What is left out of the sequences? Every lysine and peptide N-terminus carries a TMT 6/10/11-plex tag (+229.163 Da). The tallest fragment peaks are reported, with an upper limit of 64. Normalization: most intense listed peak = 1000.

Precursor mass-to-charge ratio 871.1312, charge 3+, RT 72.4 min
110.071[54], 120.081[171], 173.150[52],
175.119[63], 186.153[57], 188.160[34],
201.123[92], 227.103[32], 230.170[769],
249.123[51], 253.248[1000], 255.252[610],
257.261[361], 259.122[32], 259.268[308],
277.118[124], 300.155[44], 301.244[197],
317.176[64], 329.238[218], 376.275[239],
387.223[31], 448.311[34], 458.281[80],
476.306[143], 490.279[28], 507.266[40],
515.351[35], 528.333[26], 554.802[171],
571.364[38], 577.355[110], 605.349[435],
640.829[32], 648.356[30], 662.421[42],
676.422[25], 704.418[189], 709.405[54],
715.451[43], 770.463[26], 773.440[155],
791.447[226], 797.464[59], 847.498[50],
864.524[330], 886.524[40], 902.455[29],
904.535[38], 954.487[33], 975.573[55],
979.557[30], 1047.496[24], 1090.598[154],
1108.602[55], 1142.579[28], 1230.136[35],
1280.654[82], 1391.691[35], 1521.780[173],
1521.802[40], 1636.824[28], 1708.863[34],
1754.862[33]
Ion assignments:
376.275: y1+ +K
864.524: y5+
979.557: y6+ +D
490.279: y6++
1108.602: y7+ +E
554.802: y7++
1280.654: y9+ +GD
640.829: y9++
1521.780: y11+ +LQ
1636.824: y12+ +D
954.487: y15++ +SLA
329.238: b1+ +V
476.306: b2+ +F
605.349: b3+ +E
704.418: b4+ +V
791.447: b5+ +S
904.535: b6+ +L
975.573: b7+ +A
1090.598: b8+ +D
515.351: y2-NH3+
662.421: y3-NH3+
847.498: y5-NH3+
1391.691: y10-NH3+
902.455: y14-NH3++
773.440: b5-H2O+
886.524: b6-H2O+
301.244: a1+
448.311: a2+
577.355: a3+
676.422: a4+
201.123: SL internal
249.123: FE-CO internal
277.118: FE internal
300.155: LAD internal
120.081: immonium F
230.170: intact tag
Interpretation: VFEVSLADLQGDEDNAFRK
Confidence: very strong
Precursor error: +0.9 ppm; Bonds covered: 13 of 18; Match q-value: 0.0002; Protein match: Small ribosomal subunit protein eS1 (KIW84_046421, A0A9D5AY71); Position in protein: 102-120; Organism: Pisum sativum

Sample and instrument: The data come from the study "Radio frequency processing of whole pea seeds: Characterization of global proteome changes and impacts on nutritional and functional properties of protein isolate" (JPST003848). Taxon: Lathyrus oleraceus subsp. oleraceus. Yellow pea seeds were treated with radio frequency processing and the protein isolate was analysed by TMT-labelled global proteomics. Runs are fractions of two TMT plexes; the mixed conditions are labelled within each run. Proteolytic enzyme: trypsin. What were the spectra measured on? Q Exactive.